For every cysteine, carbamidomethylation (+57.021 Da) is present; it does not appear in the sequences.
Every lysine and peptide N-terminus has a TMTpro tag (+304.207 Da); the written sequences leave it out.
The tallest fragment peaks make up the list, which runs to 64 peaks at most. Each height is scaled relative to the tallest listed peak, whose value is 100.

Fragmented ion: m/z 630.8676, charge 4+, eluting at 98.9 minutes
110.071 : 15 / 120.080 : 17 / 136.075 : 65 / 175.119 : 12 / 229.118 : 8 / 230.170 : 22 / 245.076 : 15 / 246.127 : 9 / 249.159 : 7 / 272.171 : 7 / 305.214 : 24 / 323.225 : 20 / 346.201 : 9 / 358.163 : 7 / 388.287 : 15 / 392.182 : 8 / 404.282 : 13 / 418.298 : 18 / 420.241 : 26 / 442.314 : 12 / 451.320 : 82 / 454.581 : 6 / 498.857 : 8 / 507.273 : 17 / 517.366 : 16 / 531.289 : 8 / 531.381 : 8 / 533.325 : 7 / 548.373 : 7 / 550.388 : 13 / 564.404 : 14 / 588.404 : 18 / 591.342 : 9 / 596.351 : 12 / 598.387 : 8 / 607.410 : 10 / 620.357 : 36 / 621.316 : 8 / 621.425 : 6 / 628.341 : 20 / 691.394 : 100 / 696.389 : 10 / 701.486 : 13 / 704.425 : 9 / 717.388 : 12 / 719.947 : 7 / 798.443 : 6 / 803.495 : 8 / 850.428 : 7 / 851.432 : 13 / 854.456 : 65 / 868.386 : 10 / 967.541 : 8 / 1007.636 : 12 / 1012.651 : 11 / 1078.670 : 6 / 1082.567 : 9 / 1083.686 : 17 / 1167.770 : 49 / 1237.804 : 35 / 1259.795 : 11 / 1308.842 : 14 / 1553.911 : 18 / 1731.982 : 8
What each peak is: [(691.394, "b4"), (451.320, "y1"), (136.075, "imm Y"), (854.456, "b5"), (1167.770, "y5"), (620.357, "b3"), (420.241, "b1"), (305.214, "whole tag"), (1553.911, "y9"), (507.273, "b2"), (245.076, "int DE"), (442.314, "y2++"), (1082.567, "b7"), (498.857, "y3++"), (967.541, "b6"), (392.182, "int YLD"), (229.118, "int LD"), (719.947, "y8++"), (358.163, "int LDE")]
Likeliest peptide: N[Deamidated]SIAYLDEAAGNLKK (confidence 0.99)
Molecular formula: C94[13C]21H189N21[15N]6O34; Calculated monoisotopic mass: 2519.4417 Da; Error: -0.2 ppm; Explained intensity: 51%; Bonds covered: 11 of 14; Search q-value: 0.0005; Source protein: Collagen alpha-1(II) chain (Col2a1, P28481); Species: Mus musculus; Stretches of unproven order: E8-A10, G11-N12

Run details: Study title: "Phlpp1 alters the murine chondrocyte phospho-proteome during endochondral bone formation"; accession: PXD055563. Taxon: Mus musculus. The sample: material: chondrocytes; extract: total protein (unenriched); fraction: 06. Cleavage enzyme: trypsin. The peptides were measured on Orbitrap Fusion Lumos.